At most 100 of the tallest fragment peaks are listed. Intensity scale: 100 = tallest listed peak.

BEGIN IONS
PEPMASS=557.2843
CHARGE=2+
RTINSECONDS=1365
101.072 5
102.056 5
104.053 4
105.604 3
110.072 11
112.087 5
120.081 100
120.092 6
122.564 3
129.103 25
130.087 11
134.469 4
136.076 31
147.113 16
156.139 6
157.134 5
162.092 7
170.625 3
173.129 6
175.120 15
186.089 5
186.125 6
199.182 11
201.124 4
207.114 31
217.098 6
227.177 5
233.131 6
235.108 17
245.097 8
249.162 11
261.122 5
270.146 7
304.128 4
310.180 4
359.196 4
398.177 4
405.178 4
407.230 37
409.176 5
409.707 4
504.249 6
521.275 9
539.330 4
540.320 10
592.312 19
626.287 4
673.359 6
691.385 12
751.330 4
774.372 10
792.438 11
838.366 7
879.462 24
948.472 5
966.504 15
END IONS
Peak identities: 147.113 [y1], 310.180 [y2], 407.230 [y3], 521.275 [y4], 592.312 [y5], 691.385 [y6], 792.438 [y7], 879.462 [y8], 966.504 [y9], 235.108 [b2], 129.103 [y1-H2O], 130.087 [y1-NH3], 948.472 [y9-H2O], 217.098 [b2-H2O], 304.128 [b3-H2O], 405.178 [b4-H2O], 504.249 [b5-H2O], 207.114 [a2], 173.129 [int(TV-CO)], 186.089 [int(AN)], 201.124 [int(TV)], 359.196 [int(STVA)], 120.081 [Imm-F], 136.076 [Imm-Y]
Sequence: FSSTVANPYK (0.99)
Modifications: none; Molecular formula: C51H76N12O16; Calculated mass: 1112.5502 Da; Error: +3.4 ppm; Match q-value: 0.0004; Protein match: Malate dehydrogenase, mitochondrial (MDH1, P17505); Residues: 10-19; Observed mass: 1112.554 Da

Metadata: Organism of origin: Saccharomyces cerevisiae. Percoll-gradient purified mitochondria from YPGlyA-grown cells, guanidine lysis, acetone precipitation, tryptic digestion; Evosep One with Orbitrap Exploris 480, DDA positive mode; searches include phosphoadenosine (HKSTY) and phosphorylation variable modifications. Sample conditions: material: mitochondria; genotype: wild type; method: Orbitrap Exploris 480, DDA positive mode. The protease used was trypsin. How were the ions fragmented? By HCD.